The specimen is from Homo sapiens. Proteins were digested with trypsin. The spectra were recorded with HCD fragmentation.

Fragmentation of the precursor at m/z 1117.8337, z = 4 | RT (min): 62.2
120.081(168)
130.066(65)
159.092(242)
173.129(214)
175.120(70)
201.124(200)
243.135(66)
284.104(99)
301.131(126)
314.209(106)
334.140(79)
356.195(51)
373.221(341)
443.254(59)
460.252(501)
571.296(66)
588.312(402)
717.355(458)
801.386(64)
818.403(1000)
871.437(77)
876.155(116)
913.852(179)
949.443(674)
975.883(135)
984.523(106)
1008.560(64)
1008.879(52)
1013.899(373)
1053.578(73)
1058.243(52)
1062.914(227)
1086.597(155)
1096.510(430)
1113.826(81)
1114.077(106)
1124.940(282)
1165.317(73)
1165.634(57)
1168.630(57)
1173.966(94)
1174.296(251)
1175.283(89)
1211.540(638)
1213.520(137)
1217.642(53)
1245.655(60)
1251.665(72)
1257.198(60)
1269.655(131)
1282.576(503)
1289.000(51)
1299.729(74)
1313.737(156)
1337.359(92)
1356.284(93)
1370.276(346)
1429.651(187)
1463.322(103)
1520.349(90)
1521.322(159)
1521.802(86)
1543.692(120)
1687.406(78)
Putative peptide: SLLEQYHLGLDQKRRKYVVGELIWNFADFMTEQSPTR (99%)
Modified residues: none
Monoisotopic mass: 4467.2798 Da
Intensity explained: 85%
Bonds covered: 22 of 36
Protein: Beta-glucuronidase (GUSB, P08236)
Location: 564-600
Protein's organism: Homo sapiens
Observed mass: 4467.306 Da
Order not fixed by the main ion series: S1-L2, Q5-Y6, G9-D11, Q12-E21, P35-T36
Ion assignments: y1 at 175.12; y3 at 373.22; y4 at 460.25; y5 at 588.31; y6 at 717.36; y7 at 818.40; y8 at 949.44; y9 at 1096.51; y10 at 1211.54; y11 at 1282.58; y12 at 1429.65; y13 at 1543.69; y31³⁺ at 1245.66; b2 at 201.12; b3 at 314.21; b4 at 443.25; b7 at 871.44; b8 at 984.52; b11 at 1269.66; b21²⁺ at 1257.20; b22²⁺ at 1313.74; b22³⁺ at 876.16; b23²⁺ at 1370.28; b23³⁺ at 913.85; b24²⁺ at 1463.32; b24³⁺ at 975.88; b25²⁺ at 1520.35; b25³⁺ at 1013.90; b26³⁺ at 1062.91; b27³⁺ at 1086.60; b28³⁺ at 1124.94; b29³⁺ at 1173.97; b30³⁺ at 1217.64; y3-NH3 at 356.20; y7-NH3 at 801.39; a2 at 173.13; int. LE at 243.14; int. YH at 301.13; int. FAD at 334.14; imm. F at 120.08; imm. W at 159.09; b29³⁺ iso1 at 1174.30